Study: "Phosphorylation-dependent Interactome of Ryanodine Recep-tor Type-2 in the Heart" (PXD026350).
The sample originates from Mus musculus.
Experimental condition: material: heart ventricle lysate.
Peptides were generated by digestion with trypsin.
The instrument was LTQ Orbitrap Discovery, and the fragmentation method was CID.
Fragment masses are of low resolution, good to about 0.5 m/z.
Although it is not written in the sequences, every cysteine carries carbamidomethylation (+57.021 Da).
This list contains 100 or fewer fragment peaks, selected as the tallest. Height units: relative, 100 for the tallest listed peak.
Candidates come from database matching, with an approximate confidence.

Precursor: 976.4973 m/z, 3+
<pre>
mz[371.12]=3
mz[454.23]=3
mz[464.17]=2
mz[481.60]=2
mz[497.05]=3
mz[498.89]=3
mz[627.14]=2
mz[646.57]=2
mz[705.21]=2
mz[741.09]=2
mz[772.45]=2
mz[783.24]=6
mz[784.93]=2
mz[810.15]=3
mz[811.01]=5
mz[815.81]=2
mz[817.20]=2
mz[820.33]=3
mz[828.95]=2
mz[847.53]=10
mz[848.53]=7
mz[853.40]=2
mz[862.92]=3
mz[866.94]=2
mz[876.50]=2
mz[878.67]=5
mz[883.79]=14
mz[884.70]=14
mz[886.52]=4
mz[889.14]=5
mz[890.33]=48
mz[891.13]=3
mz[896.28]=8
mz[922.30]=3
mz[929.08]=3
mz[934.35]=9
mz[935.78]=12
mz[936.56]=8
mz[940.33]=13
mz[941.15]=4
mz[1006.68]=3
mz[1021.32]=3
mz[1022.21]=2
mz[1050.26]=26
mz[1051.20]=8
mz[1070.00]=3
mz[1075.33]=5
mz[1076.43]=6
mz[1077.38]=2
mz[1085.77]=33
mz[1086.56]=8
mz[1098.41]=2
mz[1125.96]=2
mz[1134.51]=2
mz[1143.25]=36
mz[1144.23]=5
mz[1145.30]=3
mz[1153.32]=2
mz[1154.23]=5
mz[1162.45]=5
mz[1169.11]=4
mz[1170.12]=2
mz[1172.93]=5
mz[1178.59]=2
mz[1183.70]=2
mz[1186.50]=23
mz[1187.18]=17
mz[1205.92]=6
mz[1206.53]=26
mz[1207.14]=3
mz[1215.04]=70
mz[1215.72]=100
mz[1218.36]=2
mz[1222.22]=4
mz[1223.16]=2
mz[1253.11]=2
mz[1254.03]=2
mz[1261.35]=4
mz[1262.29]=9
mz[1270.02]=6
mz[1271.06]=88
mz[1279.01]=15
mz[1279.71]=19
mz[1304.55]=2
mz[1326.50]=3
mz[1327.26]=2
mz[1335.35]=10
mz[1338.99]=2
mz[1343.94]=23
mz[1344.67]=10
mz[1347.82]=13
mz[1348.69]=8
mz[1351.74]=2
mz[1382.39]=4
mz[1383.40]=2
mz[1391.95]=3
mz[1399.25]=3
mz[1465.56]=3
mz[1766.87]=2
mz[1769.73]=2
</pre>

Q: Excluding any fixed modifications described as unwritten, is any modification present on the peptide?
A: Negative.

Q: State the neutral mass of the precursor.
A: Multiplying (m/z − 1.00728) by 3 gives a neutral mass of 2926.470 Da.

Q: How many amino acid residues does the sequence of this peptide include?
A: 28 amino acid residues.

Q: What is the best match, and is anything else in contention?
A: AGLEQGSDAGYLAESQKFGELALTKESK
Est. probability: 0.99

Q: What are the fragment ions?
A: 883.79 -> y16^2+, 940.33 -> y17^2+ +L, 1050.26 -> y19^2+ +GY, 1085.77 -> y20^2+ +A, 1143.25 -> y21^2+ +D, 1186.50 -> y22^2+ +S, 1215.04 -> y23^2+ +G, 1279.01 -> y24^2+ +Q, 1343.94 -> y25^2+ +E, 896.28 -> y25^3+, 371.12 -> b4, 886.52 -> b10, 1162.45 -> b12 +YL, 1347.82 -> b26^2+, 1344.67 -> b14-H2O, 1206.53 -> y23-H2O^2+ or y23-NH3^2+

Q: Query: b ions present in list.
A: b4, b10, b12 and b26.

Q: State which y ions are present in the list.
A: y16, y17, y19, y20, y21, y22, y23, y24 and y25.